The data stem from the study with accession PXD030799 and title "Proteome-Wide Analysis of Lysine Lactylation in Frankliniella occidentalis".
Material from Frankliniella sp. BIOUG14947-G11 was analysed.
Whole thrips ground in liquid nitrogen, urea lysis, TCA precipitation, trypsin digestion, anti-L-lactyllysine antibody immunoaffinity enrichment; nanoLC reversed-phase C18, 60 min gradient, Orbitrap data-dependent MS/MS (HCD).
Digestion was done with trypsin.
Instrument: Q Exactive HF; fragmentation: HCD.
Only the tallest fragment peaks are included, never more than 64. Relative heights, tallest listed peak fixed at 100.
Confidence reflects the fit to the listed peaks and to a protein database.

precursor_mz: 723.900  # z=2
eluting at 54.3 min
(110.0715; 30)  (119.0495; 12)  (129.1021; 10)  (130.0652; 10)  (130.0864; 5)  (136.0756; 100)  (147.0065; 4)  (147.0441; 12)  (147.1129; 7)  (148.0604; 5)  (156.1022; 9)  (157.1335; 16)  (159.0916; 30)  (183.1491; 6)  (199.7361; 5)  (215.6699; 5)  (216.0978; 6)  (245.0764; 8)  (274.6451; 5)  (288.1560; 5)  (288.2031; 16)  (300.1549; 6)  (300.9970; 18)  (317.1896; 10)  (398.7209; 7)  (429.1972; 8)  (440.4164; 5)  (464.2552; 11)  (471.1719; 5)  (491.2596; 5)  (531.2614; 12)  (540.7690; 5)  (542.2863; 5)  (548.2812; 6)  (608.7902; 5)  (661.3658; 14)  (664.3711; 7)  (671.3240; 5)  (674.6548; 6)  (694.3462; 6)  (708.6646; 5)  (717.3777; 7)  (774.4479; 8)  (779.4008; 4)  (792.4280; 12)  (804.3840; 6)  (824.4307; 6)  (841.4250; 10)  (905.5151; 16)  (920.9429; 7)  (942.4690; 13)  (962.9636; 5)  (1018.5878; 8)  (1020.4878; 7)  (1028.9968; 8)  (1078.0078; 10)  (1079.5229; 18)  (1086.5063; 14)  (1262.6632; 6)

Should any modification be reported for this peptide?
Yes. Modification entry: lactylation on K8 and oxidation on M10.

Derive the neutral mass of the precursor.
1445.785 Da, where the mass equals 2 times (m/z − 1.00728).

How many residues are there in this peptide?
The peptide has 12 residues.

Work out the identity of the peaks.
a2 = 157.13, y7 = 905.52, y6 = 792.43, y4 = 464.26, y1-H2O = 129.10, b4 = 429.20, y8 = 1018.59, y5 = 664.37, y1 = 147.11, y10 = 1262.66, b3 = 300.15, b5 = 542.29, y1-NH3 = 130.09

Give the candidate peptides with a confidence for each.
ALDELLQK[+72.0211]GM[+15.9949]IK
Match confidence: 90%
Could also be: none close

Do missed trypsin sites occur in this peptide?
It has none.